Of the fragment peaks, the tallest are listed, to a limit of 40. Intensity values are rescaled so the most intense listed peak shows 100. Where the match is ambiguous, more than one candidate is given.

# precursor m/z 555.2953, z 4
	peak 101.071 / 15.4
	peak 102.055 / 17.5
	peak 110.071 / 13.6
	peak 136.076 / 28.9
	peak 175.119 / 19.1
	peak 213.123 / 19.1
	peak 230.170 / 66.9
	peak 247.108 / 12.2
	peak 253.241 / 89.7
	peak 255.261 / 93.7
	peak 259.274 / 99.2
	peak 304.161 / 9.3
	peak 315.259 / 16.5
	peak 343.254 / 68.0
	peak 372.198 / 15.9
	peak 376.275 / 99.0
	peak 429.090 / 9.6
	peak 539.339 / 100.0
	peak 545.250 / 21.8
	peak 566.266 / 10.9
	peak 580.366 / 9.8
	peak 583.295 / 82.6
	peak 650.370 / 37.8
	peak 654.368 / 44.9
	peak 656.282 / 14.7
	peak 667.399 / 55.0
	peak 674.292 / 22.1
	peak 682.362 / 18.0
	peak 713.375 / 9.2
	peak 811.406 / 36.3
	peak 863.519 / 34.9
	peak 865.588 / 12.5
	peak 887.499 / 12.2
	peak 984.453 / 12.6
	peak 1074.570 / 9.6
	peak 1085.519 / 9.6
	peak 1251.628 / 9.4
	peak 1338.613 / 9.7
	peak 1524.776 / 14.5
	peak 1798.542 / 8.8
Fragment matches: 376.275 y(1) +K[+229.1629], 539.339 y(2) +Y, 667.399 y(3) +Q, 863.519 y(5) +PV, 372.198 b(3) +TNR, 583.295 b(5) +PN, 682.362 b(6) +V, 811.406 b(7) +E, 650.370 y(3)-NH3, 566.266 b(5)-NH3, 1338.613 b(11)-NH3, 654.368 a(6), 545.250 int. LC[+57.0215]RD, 101.071 Q immonium, 102.055 E immonium, 136.076 Y immonium, 230.170 whole tag
Hits: {"TNRPNVELC[+57.0215]RDPVQYK[+229.1629]": "99%"}
Modified residues: carbamidomethylation on C9 and a TMT 6/10/11-plex tag on K16 | Calculated mass: 2217.1527 Da | Share of listed intensity explained: 54% | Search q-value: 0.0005 | Organism: Mytilus galloprovincialis | Observed mass: 2217.152 Da

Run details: Sample species: Mytilus galloprovincialis. Conditions of this sample: run type: fraction series; material: gills; mixed conditions: control, solvent control (acetone) and TDCPP 10 µg/L at 7 and 28 days; extract: high pH reversed-phase peptide fraction; fraction: fraction 3. Enzyme used for proteolysis: trypsin. Data acquired on LTQ Orbitrap Elite.